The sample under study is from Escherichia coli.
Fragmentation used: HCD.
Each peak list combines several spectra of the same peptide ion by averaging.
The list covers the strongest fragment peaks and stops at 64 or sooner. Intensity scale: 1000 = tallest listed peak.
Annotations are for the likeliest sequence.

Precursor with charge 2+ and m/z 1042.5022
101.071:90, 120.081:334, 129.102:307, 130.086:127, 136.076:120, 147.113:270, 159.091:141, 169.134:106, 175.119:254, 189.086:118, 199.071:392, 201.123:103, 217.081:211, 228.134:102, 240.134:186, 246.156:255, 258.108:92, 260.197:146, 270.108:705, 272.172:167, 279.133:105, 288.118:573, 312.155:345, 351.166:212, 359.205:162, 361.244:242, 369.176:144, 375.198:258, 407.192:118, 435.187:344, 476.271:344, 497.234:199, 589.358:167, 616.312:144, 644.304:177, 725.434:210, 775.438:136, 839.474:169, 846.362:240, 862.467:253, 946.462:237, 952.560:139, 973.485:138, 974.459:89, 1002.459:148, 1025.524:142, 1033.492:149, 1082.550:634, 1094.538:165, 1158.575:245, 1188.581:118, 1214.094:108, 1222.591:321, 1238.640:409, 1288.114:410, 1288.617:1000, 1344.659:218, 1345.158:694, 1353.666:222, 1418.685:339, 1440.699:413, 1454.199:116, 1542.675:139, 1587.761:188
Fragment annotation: 1082.550 (y9), 1440.699 (y13), 1238.640 (y11), 476.271 (y4), 120.081 (imm. F), 129.102 (y1-H2O), 147.113 (y1), 862.467 (y7), 361.244 (y3), 846.362 (b7), 1353.666 (y12), 351.166 (b3-H2O), 497.234 (b4), 1587.761 (y14), 240.134 (b2), 644.304 (b5), 589.358 (y5), 1033.492 (prec-H2O 2+), 1002.459 (b9), 260.197 (y2), 616.312 (a5), 369.176 (b3), 1025.524 (y8), 159.091 (imm. W), 775.438 (y6), 130.086 (y1-NH3), 136.076 (imm. Y), 407.192 (internal-VGYS), 101.071 (imm. Q), 974.459 (a9)
Suggested sequence: Q[Gln->pyro-Glu]KEQFSDGVGYSWIDTLK 0.99
Formula: C95H138N22O31; Calculated monoisotopic mass: 2082.9898 Da; Share of listed intensity explained: 42%; Cleavages seen: 15 of 17; Species: Escherichia coli; Stretches of unproven order: Q1-K2, G8-V9